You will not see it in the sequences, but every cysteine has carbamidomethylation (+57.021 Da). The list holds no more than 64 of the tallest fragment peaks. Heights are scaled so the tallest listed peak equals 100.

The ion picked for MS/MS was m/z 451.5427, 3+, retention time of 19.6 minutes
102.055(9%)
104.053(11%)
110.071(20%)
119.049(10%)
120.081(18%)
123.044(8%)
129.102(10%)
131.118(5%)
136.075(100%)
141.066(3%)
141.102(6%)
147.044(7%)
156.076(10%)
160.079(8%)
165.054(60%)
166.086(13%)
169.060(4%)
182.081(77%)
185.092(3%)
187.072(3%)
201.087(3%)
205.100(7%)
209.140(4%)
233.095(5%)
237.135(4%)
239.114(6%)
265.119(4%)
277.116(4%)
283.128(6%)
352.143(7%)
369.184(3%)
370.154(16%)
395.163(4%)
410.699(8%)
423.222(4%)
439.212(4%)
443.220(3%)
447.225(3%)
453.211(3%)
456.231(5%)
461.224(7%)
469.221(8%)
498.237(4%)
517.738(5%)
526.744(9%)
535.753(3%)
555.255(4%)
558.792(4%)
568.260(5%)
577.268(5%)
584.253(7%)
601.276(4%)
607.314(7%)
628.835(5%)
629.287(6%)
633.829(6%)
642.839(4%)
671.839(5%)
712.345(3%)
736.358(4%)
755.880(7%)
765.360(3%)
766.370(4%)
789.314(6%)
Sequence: MTHVDKAEGTTY (confident)
Modifications: none
Molecular formula: C57H89N15O21S
Theoretical neutral mass: 1351.6078 Da
Precursor error: -1.1 ppm
Explained intensity: 53%
Cleavages seen: 7 of 11
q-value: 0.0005
Protein's organism: Homo sapiens
Residues the ladder does not order: M1-T2, A7-T10
What each peak is:
immonium Y: 136.075
y1: 182.081
immonium H: 110.071
b3: 370.154
immonium M: 104.053
immonium E: 102.055
b10-18(2+): 526.744
b4: 469.221
b5: 584.253
a2: 205.100
b3-18: 352.143
internal-TH: 239.114
y2: 283.128
b2: 233.095
b11-18(2+): 577.268
internal-HV-28: 209.140
internal-HV: 237.135
internal-EG-18: 169.060
y2-18: 265.119
internal-THVD: 453.211
b6: 712.345
internal-EG: 187.072
b10(2+): 535.753
internal-AE: 201.087
b7-18: 765.360

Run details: The sample was prepared from Homo sapiens. Sample conditions: material: prefrontal cortex, sarkosyl-insoluble filament extract; clinical group: FTLD-TDP type C; extract: sarkosyl-insoluble, chymotrypsin digest; fraction: 1. Proteolysis: chymotrypsin. Instrument: Q Exactive Plus; fragmentation: HCD.